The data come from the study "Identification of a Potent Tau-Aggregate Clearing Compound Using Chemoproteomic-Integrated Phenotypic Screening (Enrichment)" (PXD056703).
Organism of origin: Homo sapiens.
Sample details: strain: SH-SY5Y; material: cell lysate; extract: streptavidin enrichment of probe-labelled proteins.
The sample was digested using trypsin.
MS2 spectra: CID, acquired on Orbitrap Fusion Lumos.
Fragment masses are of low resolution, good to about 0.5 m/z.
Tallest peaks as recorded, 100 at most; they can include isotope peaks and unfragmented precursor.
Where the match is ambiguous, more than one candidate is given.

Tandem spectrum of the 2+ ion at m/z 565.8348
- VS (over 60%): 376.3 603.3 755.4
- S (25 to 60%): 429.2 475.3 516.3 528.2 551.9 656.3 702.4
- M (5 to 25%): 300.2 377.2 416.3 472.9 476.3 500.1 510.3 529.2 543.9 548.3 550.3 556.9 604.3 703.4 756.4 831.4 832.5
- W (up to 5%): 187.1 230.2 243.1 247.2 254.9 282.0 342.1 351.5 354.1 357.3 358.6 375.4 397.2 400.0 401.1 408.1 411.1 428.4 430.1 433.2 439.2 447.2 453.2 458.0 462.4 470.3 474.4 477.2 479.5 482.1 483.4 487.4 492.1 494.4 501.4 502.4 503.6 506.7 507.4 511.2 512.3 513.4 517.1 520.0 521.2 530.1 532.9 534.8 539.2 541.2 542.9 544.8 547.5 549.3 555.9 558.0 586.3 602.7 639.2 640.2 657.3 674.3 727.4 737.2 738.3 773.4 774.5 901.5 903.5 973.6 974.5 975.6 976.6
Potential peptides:
1. DALEVQVK[TMT6plex] (confidence 0.99)
Bonds covered: 6 of 7; Protein match: RING finger protein unkempt homolog (UNK, Q9C0B0); Position in protein: 704-711; Organism: Homo sapiens; Neutral mass: 1129.655 Da; Residues the ladder does not order: D1-A2
Matched peaks: 376.3 = y1, 475.3 = y2, 603.3 = y3, 702.4 = y4, 831.4 = y5, 472.9 = y6++, 187.1 = b2, 300.2 = b3, 429.2 = b4, 528.2 = b5, 656.3 = b6, 755.4 = b7, 411.1 = b4-H2O, 510.3 = b5-H2O, 639.2 = b6-NH3, 556.9 = parent-H2O++, 377.2 = y1 M+1, 430.1 = b4 M+1, 476.3 = y2 M+1, 511.2 = b5-H2O M+1, 529.2 = b5 M+1, 604.3 = y3 M+1, 657.3 = b6 M+1, 703.4 = y4 M+1, 756.4 = b7 M+1, 832.5 = y5 M+1